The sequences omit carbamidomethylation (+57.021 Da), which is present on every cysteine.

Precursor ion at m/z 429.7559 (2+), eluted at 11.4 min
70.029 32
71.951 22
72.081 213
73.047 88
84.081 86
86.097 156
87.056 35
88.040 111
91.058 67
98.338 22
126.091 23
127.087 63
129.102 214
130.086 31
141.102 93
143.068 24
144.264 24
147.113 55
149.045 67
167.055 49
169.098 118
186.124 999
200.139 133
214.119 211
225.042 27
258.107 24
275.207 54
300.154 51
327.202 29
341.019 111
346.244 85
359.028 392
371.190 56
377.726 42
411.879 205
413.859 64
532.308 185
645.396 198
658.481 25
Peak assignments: a2 186.124, y1-H2O 129.102, imm V 72.081, b2 214.119, y6 645.396, y5 532.308, imm L/I 86.097, int(AK) 200.139, imm K-NH3 84.081, y3 346.244, int(LGEA) 371.190, y1 147.113, y2 275.207, int(LGE) 300.154, a1 87.056, y1-NH3 130.086, b3 327.202, int(GEA) 258.107
Proposed peptide: NVLGEAKK
ID confidence: 0.98
Alternatives: none in contention
Molecular formula: C37H67N11O12
Theoretical neutral mass: 857.4971 Da
Intensity explained: 63%
Protein match: Immunoglobulin G-binding protein A (spa, P38507)
Taxon: Staphylococcus aureus
Order not fixed by the main ion series: N1-V2, G4-E5

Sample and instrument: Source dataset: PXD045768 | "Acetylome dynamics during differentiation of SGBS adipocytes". Sampled organism(s): Homo sapiens. Sample conditions: strain: SGBS; material: differentiating adipocytes (cells); treatment: adipogenic differentiation; extract: acetyl-lysine immunoaffinity enriched peptides. Proteins were subjected to digestion with trypsin. MS used: Q Exactive HF.